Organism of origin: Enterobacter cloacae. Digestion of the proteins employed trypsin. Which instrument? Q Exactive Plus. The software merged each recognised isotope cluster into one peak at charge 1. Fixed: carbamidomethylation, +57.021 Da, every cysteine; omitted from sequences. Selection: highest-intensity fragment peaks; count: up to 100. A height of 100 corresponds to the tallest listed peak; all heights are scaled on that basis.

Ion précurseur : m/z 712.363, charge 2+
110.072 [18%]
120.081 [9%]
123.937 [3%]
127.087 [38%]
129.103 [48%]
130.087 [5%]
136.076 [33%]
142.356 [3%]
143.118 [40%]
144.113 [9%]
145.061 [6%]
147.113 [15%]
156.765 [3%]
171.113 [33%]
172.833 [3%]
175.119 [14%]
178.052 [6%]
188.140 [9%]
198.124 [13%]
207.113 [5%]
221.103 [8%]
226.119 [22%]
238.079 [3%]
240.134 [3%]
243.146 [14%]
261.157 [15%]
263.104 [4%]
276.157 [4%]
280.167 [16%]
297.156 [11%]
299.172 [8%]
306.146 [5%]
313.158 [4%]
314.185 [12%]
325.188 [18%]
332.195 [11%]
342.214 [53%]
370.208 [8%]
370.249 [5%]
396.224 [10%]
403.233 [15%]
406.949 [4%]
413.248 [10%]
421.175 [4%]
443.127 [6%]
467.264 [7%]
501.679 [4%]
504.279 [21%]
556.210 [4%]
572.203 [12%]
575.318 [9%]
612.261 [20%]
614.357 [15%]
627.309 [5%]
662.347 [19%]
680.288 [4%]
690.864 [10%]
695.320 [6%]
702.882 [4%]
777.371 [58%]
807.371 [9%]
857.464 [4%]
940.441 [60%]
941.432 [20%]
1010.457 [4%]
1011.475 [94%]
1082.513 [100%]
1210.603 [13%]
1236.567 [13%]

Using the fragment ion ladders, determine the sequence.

At charge 2+, a precursor m/z of 712.363 gives a neutral mass of 1422.711 Da.

Starting from water plus a proton (19.018), the y series reads from the C-terminus:
y1 147.113: +128.095 = K
y2 261.157: +114.044 = N
y3 332.195: +71.038 = A
y4 403.233: +71.038 = A
y5 504.279: +101.046 = T
y6 575.318: +71.039 = A
y7 662.347: +87.029 = S
y8 777.371: +115.024 = D
y9 940.441: +163.070 = Y
y10 1011.475: +71.034 = A
y11 1082.513: +71.038 = A
Difference between MH+ and the last y ion: 341.21 = a gap (residues unknown)

b series (read from the N-terminus; start 1.007, a proton):
b2 171.113: +170.106 = possibly A + V, or G + L/I (order not shown)
b3 342.214: +171.101 = K(+43.01)
b4 413.248: +71.034 = A

Combined: [170.106 Da]K[Carbamyl]AAYDSATAANK. These steps give only the mass of each gap.

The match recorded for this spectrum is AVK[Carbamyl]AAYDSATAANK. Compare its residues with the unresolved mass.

The gap of 170.106 is AV, calculated 170.106.
Calculated mass 1422.710 Da; observed 1422.711 Da.

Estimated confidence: 0.90
Interpreted peaks:
* 129.103 = y1-H2O
* 130.087 = y1-NH3
* 136.076 = imm(Y)
* 143.118 = a2
* 147.113 = y1
* 171.113 = b2
* 243.146 = y2-H2O
* 261.157 = y2
* 306.146 = int(AAY)
* 314.185 = y3-H2O
* 325.188 = b3-NH3
* 332.195 = y3
* 342.214 = b3
* 396.224 = b4-NH3
* 403.233 = y4
* 413.248 = b4
* 421.175 = int(AAYD)
* 467.264 = b5-NH3
* 504.279 = y5
* 575.318 = y6
* 627.309 = y12²⁺
* 662.347 = y7
* 777.371 = y8
* 940.441 = y9
* 1011.475 = y10
* 1082.513 = y11